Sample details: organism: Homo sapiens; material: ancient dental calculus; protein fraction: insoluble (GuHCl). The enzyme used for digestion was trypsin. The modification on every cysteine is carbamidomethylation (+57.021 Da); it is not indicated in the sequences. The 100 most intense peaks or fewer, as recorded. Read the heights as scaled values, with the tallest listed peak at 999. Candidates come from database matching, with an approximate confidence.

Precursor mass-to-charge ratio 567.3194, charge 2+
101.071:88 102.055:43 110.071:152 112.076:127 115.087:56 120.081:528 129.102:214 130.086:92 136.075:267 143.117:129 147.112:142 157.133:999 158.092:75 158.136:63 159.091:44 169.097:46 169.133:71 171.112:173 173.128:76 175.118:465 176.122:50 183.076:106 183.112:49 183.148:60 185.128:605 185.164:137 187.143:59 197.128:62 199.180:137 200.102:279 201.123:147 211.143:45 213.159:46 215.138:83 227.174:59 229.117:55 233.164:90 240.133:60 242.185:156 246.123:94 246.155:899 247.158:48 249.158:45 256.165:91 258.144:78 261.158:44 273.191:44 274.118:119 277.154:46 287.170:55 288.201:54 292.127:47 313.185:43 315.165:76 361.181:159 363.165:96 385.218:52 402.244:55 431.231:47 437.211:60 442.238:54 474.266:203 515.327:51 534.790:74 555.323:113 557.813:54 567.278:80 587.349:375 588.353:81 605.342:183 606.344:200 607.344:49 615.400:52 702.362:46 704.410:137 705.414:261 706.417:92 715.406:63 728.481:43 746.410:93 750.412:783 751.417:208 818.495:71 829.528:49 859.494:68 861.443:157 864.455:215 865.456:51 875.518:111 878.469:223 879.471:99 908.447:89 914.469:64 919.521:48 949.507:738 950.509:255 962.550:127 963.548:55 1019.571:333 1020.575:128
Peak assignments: y1 +R (175.118); y2 +A (246.155); y3 +D (361.181); y4 +I (474.266); y5 +L (587.349); y6 +Y (750.412); y7 +Q (878.469); y8 +A (949.507); b2 +AI (185.128); b3 +A (256.165); y1-17 (158.092); y7-17 (861.443); a2 (157.133); int. LI-28 (199.180); int. AQ (200.102); int. ID-28 (201.123); int. LI (227.174); int. ID (229.117); int. YL-28 (249.158); int. YL (277.154); int. QY (292.127); int. IAQ (313.185); int. AQY (363.165); imm(Q) (101.071); imm(Y) (136.075); a2 13C (158.136); y1 13C (176.122); y2 13C (247.158); y5 13C (588.353); y6 13C (751.417); y7 13C (879.471); y8 13C (950.509)
Peptide matches:
* AIAQYLIDAR (99%)
Modified residues: none | Bond coverage: 8 of 9